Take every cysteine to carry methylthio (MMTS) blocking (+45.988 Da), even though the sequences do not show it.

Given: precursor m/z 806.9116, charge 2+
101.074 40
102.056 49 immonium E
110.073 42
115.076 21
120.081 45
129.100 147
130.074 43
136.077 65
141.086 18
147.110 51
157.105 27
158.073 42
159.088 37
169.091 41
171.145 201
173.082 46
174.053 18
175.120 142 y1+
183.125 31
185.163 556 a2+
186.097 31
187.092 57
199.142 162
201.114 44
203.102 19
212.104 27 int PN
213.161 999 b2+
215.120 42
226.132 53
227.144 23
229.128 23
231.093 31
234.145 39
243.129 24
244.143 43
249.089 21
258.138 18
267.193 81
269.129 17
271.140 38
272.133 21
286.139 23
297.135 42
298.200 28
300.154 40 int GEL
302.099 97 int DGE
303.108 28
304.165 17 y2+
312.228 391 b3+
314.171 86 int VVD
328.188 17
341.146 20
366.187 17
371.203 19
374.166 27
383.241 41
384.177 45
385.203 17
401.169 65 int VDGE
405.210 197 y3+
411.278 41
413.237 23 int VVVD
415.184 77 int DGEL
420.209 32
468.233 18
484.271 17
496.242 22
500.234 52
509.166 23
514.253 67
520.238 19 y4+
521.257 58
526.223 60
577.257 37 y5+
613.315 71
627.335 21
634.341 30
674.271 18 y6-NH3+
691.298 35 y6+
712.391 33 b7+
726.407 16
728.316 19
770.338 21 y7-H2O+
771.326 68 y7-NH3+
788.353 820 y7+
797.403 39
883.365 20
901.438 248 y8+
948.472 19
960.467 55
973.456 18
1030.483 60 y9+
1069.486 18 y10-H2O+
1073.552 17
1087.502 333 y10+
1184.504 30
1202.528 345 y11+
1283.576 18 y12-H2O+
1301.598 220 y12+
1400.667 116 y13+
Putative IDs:
1) IVVVDGELPNGDTER	99%
Molecular formula: C68H113N19O26 | Monoisotopic mass: 1611.8104 Da | Mass error: -1.1 ppm | Intensity explained: 65% | Backbone bonds with an ion: 13 of 14 | Precursor neutral mass: 1611.809 Da | Order not fixed by the main ion series: I1-V2

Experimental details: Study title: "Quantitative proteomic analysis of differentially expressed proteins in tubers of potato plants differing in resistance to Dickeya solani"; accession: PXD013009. Taxonomy: Solanum tuberosum. The sample: material: tuber tissue. For digestion, trypsin was used. The instrument used was Q Exactive.